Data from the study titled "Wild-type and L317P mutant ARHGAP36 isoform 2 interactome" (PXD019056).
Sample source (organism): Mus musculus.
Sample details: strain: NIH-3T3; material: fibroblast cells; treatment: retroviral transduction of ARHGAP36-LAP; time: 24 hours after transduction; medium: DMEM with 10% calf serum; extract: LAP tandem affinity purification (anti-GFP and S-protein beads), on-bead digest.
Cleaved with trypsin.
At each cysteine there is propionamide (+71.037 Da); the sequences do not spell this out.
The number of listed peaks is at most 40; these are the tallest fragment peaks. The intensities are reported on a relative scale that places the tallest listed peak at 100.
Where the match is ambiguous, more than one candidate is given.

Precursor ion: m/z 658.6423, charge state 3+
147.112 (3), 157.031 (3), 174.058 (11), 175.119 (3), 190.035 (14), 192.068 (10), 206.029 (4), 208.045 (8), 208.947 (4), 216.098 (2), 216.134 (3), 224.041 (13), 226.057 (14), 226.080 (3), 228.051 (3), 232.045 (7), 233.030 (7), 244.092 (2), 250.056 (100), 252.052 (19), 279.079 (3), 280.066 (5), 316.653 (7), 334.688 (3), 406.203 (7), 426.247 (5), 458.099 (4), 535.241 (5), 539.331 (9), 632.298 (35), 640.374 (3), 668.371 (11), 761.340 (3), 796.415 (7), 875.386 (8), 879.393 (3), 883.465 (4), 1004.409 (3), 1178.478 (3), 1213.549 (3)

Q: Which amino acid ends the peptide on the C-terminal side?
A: That is arginine (R).

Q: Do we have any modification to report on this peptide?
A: Negative.

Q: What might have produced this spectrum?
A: RAPTLEQSSENEPEGSSR - 99%

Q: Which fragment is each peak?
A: 175.119 (y1); 316.653 (y6^2); 334.688 (b6^2); 406.203 (y4); 426.247 (b4); 535.241 (y5); 539.331 (b5); 632.298 (y6); 640.374 (a6); 668.371 (b6); 761.340 (y7); 875.386 (y8); 883.465 (b8); 1004.409 (y9); 1178.478 (y11)